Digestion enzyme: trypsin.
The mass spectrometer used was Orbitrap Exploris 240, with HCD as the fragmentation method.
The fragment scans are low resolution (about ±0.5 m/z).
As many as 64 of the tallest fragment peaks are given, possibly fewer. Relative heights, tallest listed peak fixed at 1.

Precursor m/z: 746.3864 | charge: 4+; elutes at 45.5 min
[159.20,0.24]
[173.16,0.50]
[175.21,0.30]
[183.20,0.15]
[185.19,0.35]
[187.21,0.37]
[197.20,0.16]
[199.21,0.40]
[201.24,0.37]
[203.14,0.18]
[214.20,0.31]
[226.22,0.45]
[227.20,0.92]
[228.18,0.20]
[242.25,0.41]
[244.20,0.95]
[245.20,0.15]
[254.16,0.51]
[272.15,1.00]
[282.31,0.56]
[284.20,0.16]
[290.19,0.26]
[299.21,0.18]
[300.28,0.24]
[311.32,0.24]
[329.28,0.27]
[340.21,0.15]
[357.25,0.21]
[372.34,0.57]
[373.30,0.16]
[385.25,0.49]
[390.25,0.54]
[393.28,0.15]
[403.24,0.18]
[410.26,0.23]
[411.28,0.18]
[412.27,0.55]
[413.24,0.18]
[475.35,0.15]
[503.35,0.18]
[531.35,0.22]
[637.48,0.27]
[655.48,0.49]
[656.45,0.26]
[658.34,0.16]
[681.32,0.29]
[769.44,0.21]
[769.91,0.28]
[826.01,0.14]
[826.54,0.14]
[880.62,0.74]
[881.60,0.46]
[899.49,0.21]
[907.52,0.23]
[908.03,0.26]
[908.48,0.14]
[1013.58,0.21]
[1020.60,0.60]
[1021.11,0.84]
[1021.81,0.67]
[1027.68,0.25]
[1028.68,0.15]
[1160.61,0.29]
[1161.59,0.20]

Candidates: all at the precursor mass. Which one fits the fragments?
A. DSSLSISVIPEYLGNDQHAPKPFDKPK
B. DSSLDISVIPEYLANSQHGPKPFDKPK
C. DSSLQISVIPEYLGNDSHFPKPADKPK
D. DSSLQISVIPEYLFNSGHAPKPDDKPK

Answer: C

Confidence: 99%
Peak identities: [(272.15, "b3-H2O"), (244.20, "y2"), (880.62, "y8"), (1020.60, "y18 2+"), (372.34, "y3"), (655.48, "y6"), (385.25, "b4-H2O"), (881.60, "y8 13C"), (226.22, "y2-H2O"), (175.21, "a2"), (637.48, "y6-H2O"), (656.45, "y6 13C"), (290.19, "b3"), (1027.68, "y9"), (907.52, "y16 2+"), (531.35, "b5"), (769.44, "y14 2+"), (203.14, "b2"), (403.24, "b4"), (503.35, "a5"), (373.30, "y3 13C"), (1028.68, "y9 13C"), (826.01, "y15 2+")]